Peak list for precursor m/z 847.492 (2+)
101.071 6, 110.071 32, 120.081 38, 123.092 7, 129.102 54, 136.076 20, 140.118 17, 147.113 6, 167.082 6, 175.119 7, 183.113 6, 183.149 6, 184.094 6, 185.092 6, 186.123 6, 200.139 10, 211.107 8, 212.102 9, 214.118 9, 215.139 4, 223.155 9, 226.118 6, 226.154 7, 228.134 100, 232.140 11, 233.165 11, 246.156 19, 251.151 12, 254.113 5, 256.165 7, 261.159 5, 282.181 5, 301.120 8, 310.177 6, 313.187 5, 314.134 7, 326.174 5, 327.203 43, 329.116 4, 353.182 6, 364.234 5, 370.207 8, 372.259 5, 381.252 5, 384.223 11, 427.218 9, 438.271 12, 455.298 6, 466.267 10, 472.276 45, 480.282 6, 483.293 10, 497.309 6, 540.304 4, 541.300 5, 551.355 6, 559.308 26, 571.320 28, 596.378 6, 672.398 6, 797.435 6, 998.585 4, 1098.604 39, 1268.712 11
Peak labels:
y1+ 147.113
y3+ 472.276
y4+ 559.308
y5+ 672.398
y9+ 1098.604
y11+ 1268.712
b2+ 228.134
b3+ 327.203
b5+ 483.293
b6+ 596.378
y1-H2O+ 129.102
y4-H2O+ 541.300
b2-NH3+ 211.107
b3-NH3+ 310.177
b5-NH3+ 466.267
a2+ 200.139
a5+ 455.298
int. VVG 256.165
int. NVV 313.187
int. PSE 314.134
int. NVVG 370.207
int. IPSE 427.218
int. PSEII 540.304
Possible identities:
* LNVVGIPSEIISPK[+100.0160]K - 99%
Monoisotopic mass: 1692.9662 Da; Intensity explained: 52%; Bonds covered: 9 of 14; Source protein: Pyruvate dehydrogenase phosphatase regulatory subunit, mitochondrial (Pdpr, Q7TSQ8); Protein's organism: Mus musculus; Neutral mass: 1692.969 Da

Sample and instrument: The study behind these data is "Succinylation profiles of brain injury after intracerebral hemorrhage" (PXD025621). Sample source (organism): Mus musculus. The study asks how lysine succinylation of brain proteins changes after intracerebral hemorrhage in mice. Hemorrhage was induced by collagenase injection into the left striatum, with saline-injected sham controls. Brain tissue was taken 3 days later for label-free quantitative succinylproteomics, with three biological replicates per group. Recorded for this sample: strain: C57BL/6; material: brain tissue; treatment: sham (saline injection); time: 3 days after surgery; extract: succinyllysine-enriched peptides. The digest was prepared with trypsin. Acquisition details: instrument Q Exactive HF, fragmentation HCD.